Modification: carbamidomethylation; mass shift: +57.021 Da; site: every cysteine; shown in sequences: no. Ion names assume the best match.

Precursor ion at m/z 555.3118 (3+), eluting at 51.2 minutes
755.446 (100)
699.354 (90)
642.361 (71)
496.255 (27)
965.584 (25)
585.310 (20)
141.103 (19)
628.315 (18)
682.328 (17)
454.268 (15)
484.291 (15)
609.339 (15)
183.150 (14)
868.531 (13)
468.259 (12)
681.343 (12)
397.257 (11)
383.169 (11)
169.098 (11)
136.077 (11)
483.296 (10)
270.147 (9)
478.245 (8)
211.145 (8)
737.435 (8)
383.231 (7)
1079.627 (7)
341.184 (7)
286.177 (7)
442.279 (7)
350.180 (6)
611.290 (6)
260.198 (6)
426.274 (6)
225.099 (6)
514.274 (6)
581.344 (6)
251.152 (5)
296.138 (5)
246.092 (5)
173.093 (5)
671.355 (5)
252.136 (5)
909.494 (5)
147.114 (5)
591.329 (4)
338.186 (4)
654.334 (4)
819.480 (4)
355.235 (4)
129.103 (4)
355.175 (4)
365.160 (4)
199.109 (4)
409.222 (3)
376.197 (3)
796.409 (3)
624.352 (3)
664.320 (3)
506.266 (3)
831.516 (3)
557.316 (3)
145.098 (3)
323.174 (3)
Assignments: 147.114 y1 +K | 260.198 y2 +L | 397.257 y3 +H | 484.291 y4 +S | 642.361 y6 +SA | 755.446 y7 +L | 868.531 y8 +L | 965.584 y9 +P | 483.296 y9++ | 1079.627 y10 +N | 169.098 b2 +AP | 270.147 b3 +T | 341.184 b4 +A | 454.268 b5 +L | 585.310 b6 +M | 699.354 b7 +N | 796.409 b8 +P | 909.494 b9 +L | 129.103 y1-H2O | 624.352 y6-H2O | 737.435 y7-H2O | 252.136 b3-H2O | 323.174 b4-H2O | 681.343 b7-H2O | 682.328 b7-NH3 | 141.103 a2 | 426.274 a5 | 557.316 a6 | 671.355 a7 | 145.098 int. TA-CO | 173.093 int. TA | 183.150 int. PL-CO | 199.109 int. PT | 211.145 int. PL | 225.099 int. SH | 246.092 int. MN | 251.152 int. HL | 286.177 int. TAL | 296.138 int. ASH | 338.186 int. SHL | 383.169 int. SASH | 383.231 int. PTAL | 409.222 int. ASHL | 514.274 int. PTALM | 628.315 int. PTALMN
Call: APTALMNPLLSASHLK
Match confidence: highly likely, 95%
Also possible: -
Molecular formula: C74H126N20O21S | Matched intensity: 82% | Bond coverage: 13 of 15 | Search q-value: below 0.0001 | From protein: ARF GTPase-activating protein GIT2 (LOC113504452, A0A7E5WQB4) | Taxon: Trichoplusia ni

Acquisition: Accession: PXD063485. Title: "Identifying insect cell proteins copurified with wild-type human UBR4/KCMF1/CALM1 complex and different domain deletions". This one is from Trichoplusia ni. Recorded for this sample: strain: High Five cells; material: purified recombinant human UBR4/KCMF1/CALM1 complex with copurified insect proteins; extract: HisTrap affinity and size-exclusion purification. Digested with trypsin. The spectra come from Orbitrap Exploris 480, and fragmentation was by HCD.